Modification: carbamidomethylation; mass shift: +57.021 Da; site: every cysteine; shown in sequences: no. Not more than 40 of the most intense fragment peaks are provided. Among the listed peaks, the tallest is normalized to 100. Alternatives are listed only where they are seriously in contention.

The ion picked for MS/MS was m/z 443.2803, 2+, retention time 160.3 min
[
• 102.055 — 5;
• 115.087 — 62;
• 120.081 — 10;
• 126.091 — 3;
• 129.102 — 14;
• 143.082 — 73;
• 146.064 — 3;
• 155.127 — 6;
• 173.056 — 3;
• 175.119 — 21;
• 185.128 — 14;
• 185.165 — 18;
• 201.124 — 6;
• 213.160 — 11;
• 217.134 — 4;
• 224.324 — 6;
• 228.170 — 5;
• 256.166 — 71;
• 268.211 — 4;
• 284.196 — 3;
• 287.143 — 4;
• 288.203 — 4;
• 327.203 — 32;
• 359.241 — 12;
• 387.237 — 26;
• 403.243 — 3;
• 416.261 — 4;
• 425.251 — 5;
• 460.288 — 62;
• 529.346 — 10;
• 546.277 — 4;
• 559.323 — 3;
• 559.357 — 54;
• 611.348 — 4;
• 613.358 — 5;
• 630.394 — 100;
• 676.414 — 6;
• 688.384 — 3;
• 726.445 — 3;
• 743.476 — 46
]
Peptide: [Carbamyl]-VLAVTAIR
Confidence in the match: high
Mods: carbamylation on the N-terminus
Calculated mass: 884.5444 Da
Precursor error: +1.9 ppm
Share of listed intensity explained: 78%
Bond coverage: 7 of 7
From protein: Trifunctional purine biosynthetic protein adenosine-3 (GART, P22102)
Protein positions: 386-393
Neutral mass: 884.546 Da
Order not shown by the fragments: none
Assignments: [(115.087, "a1"), (143.082, "b1"), (175.119, "y1"), (185.128, "internal LA"), (201.124, "internal VT"), (228.170, "a2"), (256.166, "b2"), (284.196, "internal LAV"), (288.203, "y2"), (327.203, "b3"), (359.241, "y3"), (460.288, "y4"), (559.357, "y5"), (630.394, "y6"), (726.445, "y7-17"), (743.476, "y7")]

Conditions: The sample was taken from Homo sapiens. Conditions of this sample: material: cells; strain: 143B.TK- and its rho0 derivative (mixed); method: SILAC labelling, Q Exactive; silac mix: rho0 cells versus parental 143B.TK- cells. Peptides were produced with trypsin as the protease. For these spectra the fragmentation method was HCD.